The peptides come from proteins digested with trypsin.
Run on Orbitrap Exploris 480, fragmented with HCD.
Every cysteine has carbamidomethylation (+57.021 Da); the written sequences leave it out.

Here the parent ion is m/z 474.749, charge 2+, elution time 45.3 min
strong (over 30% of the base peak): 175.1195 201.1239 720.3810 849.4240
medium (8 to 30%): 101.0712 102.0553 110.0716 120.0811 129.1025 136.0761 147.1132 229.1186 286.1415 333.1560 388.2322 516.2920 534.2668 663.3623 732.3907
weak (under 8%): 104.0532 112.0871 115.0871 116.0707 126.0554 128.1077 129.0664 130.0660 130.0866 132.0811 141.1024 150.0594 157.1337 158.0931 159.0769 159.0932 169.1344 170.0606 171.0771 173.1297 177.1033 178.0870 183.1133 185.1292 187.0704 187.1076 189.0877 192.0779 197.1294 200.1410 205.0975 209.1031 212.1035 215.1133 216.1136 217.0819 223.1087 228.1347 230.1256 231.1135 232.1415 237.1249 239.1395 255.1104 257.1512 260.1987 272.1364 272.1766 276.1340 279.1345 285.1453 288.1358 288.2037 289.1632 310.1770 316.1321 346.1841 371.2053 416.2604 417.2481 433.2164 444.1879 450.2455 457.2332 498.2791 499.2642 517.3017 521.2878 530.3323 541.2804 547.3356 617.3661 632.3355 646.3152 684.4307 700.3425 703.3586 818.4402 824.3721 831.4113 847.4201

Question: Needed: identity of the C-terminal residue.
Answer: Arginine (R)

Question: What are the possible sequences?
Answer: VEGFQVNR
Estimated probability: 0.99

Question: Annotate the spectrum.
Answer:
mz,ion
101.07,immonium Q
102.06,immonium E
112.09,immonium R-17
120.08,immonium F
158.09,y1-17
159.08,int(EG-28)
175.12,y1
177.10,int(GF-28)
187.07,int(EG)
200.14,int(QV-28)
201.12,a2
205.10,int(GF)
228.13,int(QV)
229.12,b2
272.14,y2-17
276.13,int(FQ)
286.14,b3
289.16,y2
333.16,int(GFQ)
371.21,y3-17
388.23,y3
498.28,y4-18
499.26,y4-17
516.29,y4
663.36,y5
703.36,y6-17
720.38,y6
831.41,y7-18
849.42,y7

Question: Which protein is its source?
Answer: Prostaglandin reductase 1 (101737085, A0A8R1WKI9), residues 275 to 282.

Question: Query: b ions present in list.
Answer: b2 and b3.

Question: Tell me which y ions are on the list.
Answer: y1, y2, y3, y4, y5, y6 and y7.

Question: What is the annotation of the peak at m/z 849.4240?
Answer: m/z 849.4240 is y7: the last 7 residues (EGFQVNR), charge 1+.